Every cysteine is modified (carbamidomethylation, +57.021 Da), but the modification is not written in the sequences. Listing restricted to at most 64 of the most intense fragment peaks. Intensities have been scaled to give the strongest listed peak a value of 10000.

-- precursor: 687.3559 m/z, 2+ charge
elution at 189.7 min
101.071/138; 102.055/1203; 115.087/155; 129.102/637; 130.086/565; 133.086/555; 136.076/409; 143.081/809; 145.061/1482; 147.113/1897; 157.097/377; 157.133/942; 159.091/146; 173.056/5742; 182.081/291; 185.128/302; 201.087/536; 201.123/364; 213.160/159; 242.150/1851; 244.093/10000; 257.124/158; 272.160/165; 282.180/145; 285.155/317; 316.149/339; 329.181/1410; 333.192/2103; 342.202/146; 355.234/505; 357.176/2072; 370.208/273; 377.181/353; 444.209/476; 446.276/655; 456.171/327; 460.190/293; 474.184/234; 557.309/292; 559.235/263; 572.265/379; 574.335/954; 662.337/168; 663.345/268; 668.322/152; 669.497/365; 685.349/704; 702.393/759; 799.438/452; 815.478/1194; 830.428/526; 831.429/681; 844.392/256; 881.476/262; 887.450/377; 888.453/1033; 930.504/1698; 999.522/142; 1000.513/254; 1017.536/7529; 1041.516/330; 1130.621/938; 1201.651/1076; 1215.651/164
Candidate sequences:
- (+43.01)-EAISDLQQLWK: confident, 99%
Modifications: carbamylation on the N-terminus; Backbone bonds with an ion: 10 of 10; Protein match: Signal recognition particle subunit SRP72 (SRP72, O76094); Location: 465-475; Observed mass: 1372.697 Da; Order not shown by the fragments: none
Assigned peaks:
101.071/138 (Imm-Q); 102.055/1203 (Imm-E); 115.087/155 (?); 129.102/637 (y1-H2O); 130.086/565 (y1-NH3); 133.086/555 (?); 136.076/409 (?); 143.081/809 (?); 145.061/1482 (a1); 147.113/1897 (y1); 157.097/377 (?); 157.133/942 (AI-CO internal); 159.091/146 (Imm-W); 173.056/5742 (b1); 182.081/291 (?); 185.128/302 (AI internal); 201.087/536 (?); 201.123/364 (IS internal); 213.160/159 (?); 242.150/1851 (LQ internal); 244.093/10000 (b2); 257.124/158 (QQ internal); 272.160/165 (AIS internal); 282.180/145 (?); 285.155/317 (?); 316.149/339 (ISD internal); 329.181/1410 (a3); 333.192/2103 (y2); 342.202/146 (?); 355.234/505 (?); 357.176/2072 (b3); 370.208/273 (LQQ internal); 377.181/353 (?); 444.209/476 (b4); 446.276/655 (y3); 456.171/327 (?); 460.190/293 (?); 474.184/234 (?); 557.309/292 (y4-NH3); 559.235/263 (b5); 572.265/379 (?); 574.335/954 (y4); 662.337/168 (?); 663.345/268 (?); 668.322/152 (?); 669.497/365 (?); 685.349/704 (?); 702.393/759 (y5); 799.438/452 (?); 815.478/1194 (y6); 830.428/526 (?); 831.429/681 (?); 844.392/256 (?); 881.476/262 (?); 887.450/377 (?); 888.453/1033 (?); 930.504/1698 (y7); 999.522/142 (y8-H2O); 1000.513/254 (y8-NH3); 1017.536/7529 (y8); 1041.516/330 (b9); 1130.621/938 (y9); 1201.651/1076 (y10); 1215.651/164 (?)

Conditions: The sample was prepared from Homo sapiens. The sample: material: cells; strain: 143B.TK- and its rho0 derivative (mixed); method: SILAC labelling, Q Exactive; silac mix: rho0 cells versus parental 143B.TK- cells. Protein cleavage by trypsin. Spectra were acquired by HCD fragmentation.